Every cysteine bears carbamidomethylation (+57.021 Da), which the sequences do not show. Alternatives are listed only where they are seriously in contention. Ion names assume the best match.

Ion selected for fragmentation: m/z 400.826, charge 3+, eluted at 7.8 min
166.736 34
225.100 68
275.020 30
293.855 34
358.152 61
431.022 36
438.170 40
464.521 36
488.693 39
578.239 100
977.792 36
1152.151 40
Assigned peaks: y4 (578.239) | y5++ +H (358.152) | y6++ +C (438.170) | y7++ +T (488.693) | b2 +SH (225.100)
Possible identities:
1) SHTCHECNR 0.99
PTMs: only the fixed ones
Chemical formula: C44H69N19O17S2
Matched intensity: 56%
Cleavages seen: 4 of 8
From protein: Transcriptional repressor CTCFL-like (LOC113503682, A0A7E5WLA4)
Stretches of unproven order: S1-H2, E6-R9

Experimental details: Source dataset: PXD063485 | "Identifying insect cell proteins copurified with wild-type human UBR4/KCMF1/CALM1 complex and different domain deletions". Organism of origin: Trichoplusia ni. Conditions of this sample: strain: High Five cells; material: purified recombinant human UBR4/KCMF1/CALM1 complex with copurified insect proteins; extract: HisTrap affinity and size-exclusion purification. The proteins were cleaved with trypsin. Precursors were fragmented using HCD; instrument: Orbitrap Exploris 480.